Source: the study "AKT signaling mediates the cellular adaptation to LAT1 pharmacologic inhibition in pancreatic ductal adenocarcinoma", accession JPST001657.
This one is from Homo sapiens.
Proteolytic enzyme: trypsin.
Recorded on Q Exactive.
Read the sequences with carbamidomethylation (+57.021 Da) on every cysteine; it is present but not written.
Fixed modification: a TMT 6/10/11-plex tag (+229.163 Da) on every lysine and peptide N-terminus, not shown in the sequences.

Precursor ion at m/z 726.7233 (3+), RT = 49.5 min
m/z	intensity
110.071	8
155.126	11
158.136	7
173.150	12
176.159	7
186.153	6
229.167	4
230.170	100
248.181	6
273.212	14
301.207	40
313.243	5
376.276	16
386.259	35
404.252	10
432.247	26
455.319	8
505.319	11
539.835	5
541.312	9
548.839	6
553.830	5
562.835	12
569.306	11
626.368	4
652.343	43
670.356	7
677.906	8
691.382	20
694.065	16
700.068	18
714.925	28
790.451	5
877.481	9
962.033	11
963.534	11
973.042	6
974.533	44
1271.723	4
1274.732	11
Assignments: y1 at 376.276, y2 at 505.319, y4 at 691.382, y5 at 790.451, y6 at 877.481, y7 at 974.533, y9^2+ at 714.925, b1 at 301.207, b2 at 432.247, b3 at 569.306, b4-H3PO4 at 652.343, b6-H3PO4^2+ at 553.830, a1 at 273.212, a2 at 404.252, a3 at 541.312, parent-H3PO4^3+ at 694.065, PK internal at 455.319, Imm-H at 110.071, tag ion at 230.170
Suggested sequence: AMHT[+79.9663]PKPSVGEEK
Match confidence: 0.99
Competing matches: none
Mods: phosphorylation on T4
Chemical formula: C84[13C]12H160N20[15N]3O29PS
Mass error: -2.0 ppm
Backbone bonds with an ion: 10 of 12
Species: Homo sapiens
Stretches of unproven order: P5-K6, G10-E11